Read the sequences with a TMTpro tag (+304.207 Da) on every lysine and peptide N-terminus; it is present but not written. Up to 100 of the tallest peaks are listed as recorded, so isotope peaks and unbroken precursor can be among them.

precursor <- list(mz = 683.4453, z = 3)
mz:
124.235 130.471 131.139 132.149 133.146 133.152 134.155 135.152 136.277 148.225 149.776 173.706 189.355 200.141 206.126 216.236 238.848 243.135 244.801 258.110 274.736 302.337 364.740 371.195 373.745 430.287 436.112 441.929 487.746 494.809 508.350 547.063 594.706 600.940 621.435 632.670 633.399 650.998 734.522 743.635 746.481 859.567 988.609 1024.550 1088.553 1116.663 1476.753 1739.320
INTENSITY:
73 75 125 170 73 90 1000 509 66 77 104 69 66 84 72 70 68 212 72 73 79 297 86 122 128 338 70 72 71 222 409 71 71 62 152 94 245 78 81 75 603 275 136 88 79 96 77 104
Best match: INTILEQVVILGK
ID confidence: firm
Modified residues: only the fixed ones
Chemical formula: C82[13C]14H168N18[15N]4O25
Calculated mass: 2047.2902 Da
Precursor mass error: +11.6 ppm
Share of listed intensity explained: 55%
Source protein: Glutamate receptor 3 (Gria3, Q9Z2W9)
Position in protein: 220-232
Precursor neutral mass: 2047.314 Da
Explained peaks:
m/z 508.350: y2
m/z 621.435: y3
m/z 734.522: y4
m/z 633.399: b3
m/z 746.481: b4
m/z 859.567: b5
m/z 988.609: b6
m/z 1116.663: b7
m/z 371.195: LEQ internal
m/z 131.139: reporter
m/z 132.149: reporter
m/z 133.146: reporter
m/z 133.152: reporter
m/z 134.155: reporter
m/z 135.152: reporter

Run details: Taxon: Mus musculus. The sample: material: whole brain. The peptides result from digestion with trypsin. The mass spectrometer used was Q Exactive HF-X, with HCD as the fragmentation method.